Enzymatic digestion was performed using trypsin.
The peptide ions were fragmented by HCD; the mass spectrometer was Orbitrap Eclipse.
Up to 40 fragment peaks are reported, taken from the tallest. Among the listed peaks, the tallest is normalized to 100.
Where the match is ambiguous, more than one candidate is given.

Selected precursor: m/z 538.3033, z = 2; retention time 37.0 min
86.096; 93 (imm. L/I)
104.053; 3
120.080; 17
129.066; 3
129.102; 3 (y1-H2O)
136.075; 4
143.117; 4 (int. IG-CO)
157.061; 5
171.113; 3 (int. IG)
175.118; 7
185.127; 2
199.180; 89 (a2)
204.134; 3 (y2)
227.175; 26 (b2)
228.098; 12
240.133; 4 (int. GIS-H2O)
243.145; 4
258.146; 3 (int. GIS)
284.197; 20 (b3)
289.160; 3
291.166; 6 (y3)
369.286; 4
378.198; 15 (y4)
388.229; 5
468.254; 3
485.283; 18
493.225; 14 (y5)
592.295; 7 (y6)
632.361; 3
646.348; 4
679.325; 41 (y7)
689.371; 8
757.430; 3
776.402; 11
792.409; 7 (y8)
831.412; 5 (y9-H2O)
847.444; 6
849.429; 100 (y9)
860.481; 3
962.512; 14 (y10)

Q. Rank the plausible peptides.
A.
- IIGISVDSSGK (confidence 0.99)

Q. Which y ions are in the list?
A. y2, y3, y4, y5, y6, y7, y8, y9 and y10.